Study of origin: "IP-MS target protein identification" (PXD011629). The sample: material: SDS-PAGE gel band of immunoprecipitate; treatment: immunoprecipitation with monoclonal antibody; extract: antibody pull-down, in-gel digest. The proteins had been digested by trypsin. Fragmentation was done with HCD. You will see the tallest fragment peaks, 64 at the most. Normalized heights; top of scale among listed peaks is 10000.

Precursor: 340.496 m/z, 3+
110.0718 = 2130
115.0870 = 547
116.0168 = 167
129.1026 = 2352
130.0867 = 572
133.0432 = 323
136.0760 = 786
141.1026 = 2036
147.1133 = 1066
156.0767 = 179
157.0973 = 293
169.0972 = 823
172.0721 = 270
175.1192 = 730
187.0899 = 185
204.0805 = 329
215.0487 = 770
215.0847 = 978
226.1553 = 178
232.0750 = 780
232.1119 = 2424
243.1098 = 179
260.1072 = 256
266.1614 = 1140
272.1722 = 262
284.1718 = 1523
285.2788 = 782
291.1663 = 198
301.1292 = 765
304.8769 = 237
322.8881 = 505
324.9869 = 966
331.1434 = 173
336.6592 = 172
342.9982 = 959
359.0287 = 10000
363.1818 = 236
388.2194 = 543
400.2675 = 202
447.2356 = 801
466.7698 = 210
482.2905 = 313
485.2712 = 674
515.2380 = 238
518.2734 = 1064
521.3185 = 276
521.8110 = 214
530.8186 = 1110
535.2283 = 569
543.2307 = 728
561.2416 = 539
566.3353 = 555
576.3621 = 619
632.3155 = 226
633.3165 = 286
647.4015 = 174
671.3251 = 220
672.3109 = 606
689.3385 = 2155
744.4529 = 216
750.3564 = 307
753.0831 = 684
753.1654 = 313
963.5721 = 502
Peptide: AC(cam)VGNAYHK
Confidence: very high
Modified residues: carbamidomethylation on C2; Elemental formula: C43H66N14O13S; Calculated mass: 1018.4654 Da; Matched intensity: 32%; From protein: Nuclear pore complex protein Nup50 (NUP50, Q9UKX7); Order taken from the database: A1-C2
Peak labels: [(147.1133, "y1+"), (284.1718, "y2+"), (447.2356, "y3+"), (518.2734, "y4+"), (632.3155, "y5+"), (689.3385, "y6+"), (232.0750, "b2+"), (331.1434, "b3+"), (129.1026, "y1-H2O+"), (130.0867, "y1-NH3+"), (266.1614, "y2-H2O+"), (672.3109, "y6-NH3+"), (336.6592, "y6-NH3++"), (204.0805, "a2+"), (243.1098, "int(GNA)"), (110.0718, "imm(H)"), (133.0432, "imm(C(cam))"), (136.0760, "imm(Y)")]